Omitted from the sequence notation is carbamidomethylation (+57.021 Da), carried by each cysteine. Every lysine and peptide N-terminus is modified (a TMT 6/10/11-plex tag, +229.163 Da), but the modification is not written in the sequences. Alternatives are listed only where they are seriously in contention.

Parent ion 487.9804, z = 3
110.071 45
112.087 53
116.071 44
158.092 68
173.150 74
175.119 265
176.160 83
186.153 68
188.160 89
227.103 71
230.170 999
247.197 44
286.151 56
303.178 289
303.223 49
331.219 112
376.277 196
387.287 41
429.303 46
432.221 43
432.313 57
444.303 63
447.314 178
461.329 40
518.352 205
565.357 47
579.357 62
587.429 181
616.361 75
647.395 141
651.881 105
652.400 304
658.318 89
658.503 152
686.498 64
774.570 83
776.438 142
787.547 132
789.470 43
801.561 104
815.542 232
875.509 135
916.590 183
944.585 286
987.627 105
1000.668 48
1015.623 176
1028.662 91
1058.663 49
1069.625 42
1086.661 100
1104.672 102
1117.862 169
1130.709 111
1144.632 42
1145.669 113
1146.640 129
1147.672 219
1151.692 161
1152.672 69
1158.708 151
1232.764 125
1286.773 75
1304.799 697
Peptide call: KVEEAAK (almost certain, 99%)
Elemental formula: C57[13C]12H119N12[15N]3O18
Error: +1.5 ppm
Cleavages seen: 6 of 6
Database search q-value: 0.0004
Species: Homo sapiens
Measured neutral mass: 1460.919 Da
Assignments:
110.071 45 ?
112.087 53 ?
116.071 44 ?
158.092 68 ?
173.150 74 ?
175.119 265 ?
176.160 83 ?
186.153 68 ?
188.160 89 ?
227.103 71 ?
230.170 999 cleaved tag
247.197 44 ?
286.151 56 ?
303.178 289 ?
303.223 49 ?
331.219 112 ?
376.277 196 y1+
387.287 41 ?
429.303 46 y2-H2O+
432.221 43 ?
432.313 57 ?
444.303 63 ?
447.314 178 y2+
461.329 40 ?
518.352 205 y3+
565.357 47 ?
579.357 62 ?
587.429 181 b1+
616.361 75 ?
647.395 141 y4+
651.881 105 ?
652.400 304 ?
658.318 89 ?
658.503 152 a2+
686.498 64 b2+
774.570 83 ?
776.438 142 y5+
787.547 132 a3+
789.470 43 ?
801.561 104 ?
815.542 232 b3+
875.509 135 y6+
916.590 183 a4+
944.585 286 b4+
987.627 105 a5+
1000.668 48 ?
1015.623 176 b5+
1028.662 91 ?
1058.663 49 a6+
1069.625 42 b6-NH3+
1086.661 100 b6+
1104.672 102 ?
1117.862 169 ?
1130.709 111 ?
1144.632 42 ?
1145.669 113 ?
1146.640 129 ?
1147.672 219 ?
1151.692 161 ?
1152.672 69 ?
1158.708 151 ?
1232.764 125 ?
1286.773 75 ?
1304.799 697 ?

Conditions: Species: Homo sapiens. The study measures time-resolved protein secretion of the hepatocyte cell lines HepG2 and HepaRG after acute-phase stimulation with IL1b or IL6, using short serum-free collection windows over several days. It also tests ADAM and matrix metalloprotease inhibitors, such as TAPI-0, for their effect on cell surface shedding. Samples were multiplexed with TMT labels. Experimental condition: material: secretome (cell culture supernatant). The digest was prepared with trypsin. Acquisition was done on Q Exactive.